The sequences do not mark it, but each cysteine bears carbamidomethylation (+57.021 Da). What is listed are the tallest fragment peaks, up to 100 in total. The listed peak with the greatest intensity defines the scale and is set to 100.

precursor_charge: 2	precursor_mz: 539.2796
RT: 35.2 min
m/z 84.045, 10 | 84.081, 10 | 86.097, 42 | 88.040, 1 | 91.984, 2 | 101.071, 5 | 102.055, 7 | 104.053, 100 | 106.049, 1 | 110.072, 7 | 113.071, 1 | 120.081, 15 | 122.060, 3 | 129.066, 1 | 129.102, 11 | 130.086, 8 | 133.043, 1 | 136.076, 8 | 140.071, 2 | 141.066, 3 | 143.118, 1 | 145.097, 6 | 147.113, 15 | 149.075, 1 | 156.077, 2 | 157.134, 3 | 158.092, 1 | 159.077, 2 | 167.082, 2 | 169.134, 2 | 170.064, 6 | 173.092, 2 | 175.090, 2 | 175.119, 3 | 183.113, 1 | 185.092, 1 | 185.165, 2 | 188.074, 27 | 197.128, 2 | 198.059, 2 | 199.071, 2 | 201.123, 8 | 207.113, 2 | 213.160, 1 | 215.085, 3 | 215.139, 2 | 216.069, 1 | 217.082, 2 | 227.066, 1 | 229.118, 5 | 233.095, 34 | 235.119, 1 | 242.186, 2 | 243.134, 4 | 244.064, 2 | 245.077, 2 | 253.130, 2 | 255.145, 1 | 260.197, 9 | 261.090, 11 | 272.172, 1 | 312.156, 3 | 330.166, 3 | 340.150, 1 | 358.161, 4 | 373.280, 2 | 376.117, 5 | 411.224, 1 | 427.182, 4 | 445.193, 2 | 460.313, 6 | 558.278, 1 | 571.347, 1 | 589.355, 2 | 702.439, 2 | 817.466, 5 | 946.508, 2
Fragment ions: 84.045 immonium E-H2O; 84.081 immonium K-NH3; 86.097 immonium L/I; 88.040 immonium D; 102.055 immonium E; 104.053 immonium M; 129.102 y1-H2O; 130.086 y1-NH3; 147.113 y1; 183.113 internal-SL-H2O; 199.071 internal-Q(deam)S-H2O; 201.123 internal-SL; 215.139 internal-LQ(deam)-CO; 217.082 internal-Q(deam)S; 227.066 internal-ED-H2O; 229.118 internal-DL; 233.095 a2; 242.186 y2-H2O; 243.134 internal-LQ(deam); 245.077 internal-ED; 260.197 y2; 261.090 b2; 312.156 internal-LQ(deam)S-H2O; 330.166 internal-LQ(deam)S; 340.150 internal-EDL-H2O; 358.161 internal-EDL; 373.280 y3; 376.117 b3; 445.193 internal-DLQ(deam)S; 460.313 y4; 571.347 y5-H2O; 589.355 y5; 702.439 y6; 817.466 y7; 946.508 y8
Candidate peptides:
1) MEDLQ(deam)SLLK	confident, 99%
PTMs: deamidation on Q5 | Elemental formula: C46H80N10O17S | Calculated monoisotopic mass: 1076.5424 Da | Cleavages seen: 8 of 8 | Neutral mass: 1076.545 Da

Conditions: Conditions of this sample: organism: Vibrio anguillarum. Protease for the digest: trypsin. Instrument: Q Exactive, HCD.